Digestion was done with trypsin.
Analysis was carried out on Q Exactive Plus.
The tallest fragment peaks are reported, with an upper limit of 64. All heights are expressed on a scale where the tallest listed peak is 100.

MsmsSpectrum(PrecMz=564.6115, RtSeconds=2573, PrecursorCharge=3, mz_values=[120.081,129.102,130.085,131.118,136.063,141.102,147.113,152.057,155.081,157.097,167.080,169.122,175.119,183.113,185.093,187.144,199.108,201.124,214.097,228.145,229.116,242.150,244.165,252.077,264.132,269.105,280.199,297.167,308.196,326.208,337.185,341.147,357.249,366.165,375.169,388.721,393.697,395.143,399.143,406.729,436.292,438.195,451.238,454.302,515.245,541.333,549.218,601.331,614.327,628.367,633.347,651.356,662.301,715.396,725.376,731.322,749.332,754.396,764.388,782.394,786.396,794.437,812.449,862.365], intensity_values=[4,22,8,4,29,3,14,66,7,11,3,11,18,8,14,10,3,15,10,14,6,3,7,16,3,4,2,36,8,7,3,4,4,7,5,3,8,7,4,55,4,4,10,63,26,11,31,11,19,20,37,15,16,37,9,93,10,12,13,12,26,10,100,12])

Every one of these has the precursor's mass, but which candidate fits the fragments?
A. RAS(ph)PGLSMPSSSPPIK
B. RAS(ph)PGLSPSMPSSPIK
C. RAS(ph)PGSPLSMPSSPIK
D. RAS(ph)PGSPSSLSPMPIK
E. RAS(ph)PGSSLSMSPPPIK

A, i.e. RAS(ph)PGLSMPSSSPPIK. Counting the matched b and y ions gives 14 for A, 9 for B, 6 for C, 5 for D and 6 for E.

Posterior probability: 0.99
Peak identities: 812.449 = y8 | 731.322 = b7-H2O | 454.302 = y4 | 406.729 = y8(2+) | 715.396 = y7 | 297.167 = b3-H3PO4 | 549.218 = b5 | 129.102 = y1-H2O | 628.367 = y6 | 662.301 = b6 | 651.356 = b7-H3PO4 | 201.124 = internal LS | 228.145 = b2 | 185.093 = internal PS | 147.113 = y1 | 862.365 = b8-H2O | 782.394 = b8-H3PO4 | 541.333 = y5 | 157.097 = internal PS-CO | 451.238 = b5-H3PO4 | 749.332 = b7 | 794.437 = y8-H2O | 308.196 = internal PPI | 130.085 = y1-NH3 | 183.113 = internal LS-H2O | 366.165 = b7-H2O(2+) | 395.143 = b3 | 155.081 = internal PG | 375.169 = b7(2+) | 357.249 = y3 | 436.292 = y4-H2O | 167.080 = internal PS-H2O